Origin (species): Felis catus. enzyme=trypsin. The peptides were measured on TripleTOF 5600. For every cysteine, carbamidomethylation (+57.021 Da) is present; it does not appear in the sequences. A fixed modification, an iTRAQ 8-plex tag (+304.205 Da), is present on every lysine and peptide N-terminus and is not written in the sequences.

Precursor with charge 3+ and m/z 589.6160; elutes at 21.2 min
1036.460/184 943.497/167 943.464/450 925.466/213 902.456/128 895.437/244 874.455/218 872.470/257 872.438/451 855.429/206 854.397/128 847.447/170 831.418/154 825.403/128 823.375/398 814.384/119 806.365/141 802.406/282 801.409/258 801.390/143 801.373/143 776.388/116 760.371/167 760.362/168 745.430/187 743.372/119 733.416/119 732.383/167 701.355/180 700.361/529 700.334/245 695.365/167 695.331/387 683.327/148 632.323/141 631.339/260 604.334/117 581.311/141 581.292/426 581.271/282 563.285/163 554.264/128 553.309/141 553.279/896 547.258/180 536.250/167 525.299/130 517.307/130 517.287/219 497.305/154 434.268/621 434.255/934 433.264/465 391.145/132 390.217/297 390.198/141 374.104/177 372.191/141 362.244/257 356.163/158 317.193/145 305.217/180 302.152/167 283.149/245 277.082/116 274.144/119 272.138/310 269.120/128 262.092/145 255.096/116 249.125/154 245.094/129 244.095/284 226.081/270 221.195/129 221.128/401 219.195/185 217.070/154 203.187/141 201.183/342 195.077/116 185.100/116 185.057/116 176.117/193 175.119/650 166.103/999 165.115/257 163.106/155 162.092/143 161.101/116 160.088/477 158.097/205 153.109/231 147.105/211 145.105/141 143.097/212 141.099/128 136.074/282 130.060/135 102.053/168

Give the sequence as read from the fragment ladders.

With a charge of 3+, the precursor at m/z 589.6160 amounts to 1765.826 Da as a neutral molecule.

From a start of water plus a proton (19.018), the y ions read from the C-terminal end:
y1 175.119: +156.101 = R
y3 390.217: +215.098 = possibly N + T, or Q + S
y4 553.279: +163.062 = Y
y5 700.334: +147.055 = F
y6 801.390: +101.056 = T
y7 872.438: +71.048 = A
y8 943.464: +71.026 = A
Last y ion to whole peptide (MH+): 823.37 = an unassigned stretch

Here is the b series, read from the N-terminus and starting from a proton (1.007):
b1 434.255: +433.248 = E with the terminal +304.21
b2 581.292: +147.037 = M(+15.99)
b3 695.331: +114.039 = N

The complement of y 943.464 lies 129.05 from b 695.331: E

Together the steps give EM(+15.99)NEAATFY<215.098>R, with each open stretch written as its mass.

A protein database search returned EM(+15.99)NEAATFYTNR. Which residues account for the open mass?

Gap 215.098 -> TN (215.091)
Total: 1765.825 Da calculated, 1765.826 Da from the precursor.

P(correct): 0.99
Matched peaks: b1 (434.255) | y4 (553.279) | y1 (175.119) | y7 (872.438) | y8 (943.464) | b2 (581.292) | b3 (695.331) | y2-NH3 (272.138) | y3 (390.217) | imm. Y (136.074) | b3-CH4SO (631.339) | y5 (700.334) | y8-H2O (925.466) | y4-NH3 (536.250) | b2-H2O (563.285) | b5-CH4SO (831.418) | y5-NH3 (683.327) | y6 (801.390) | b4-H2O (806.365) | b6-CH4SO (902.456)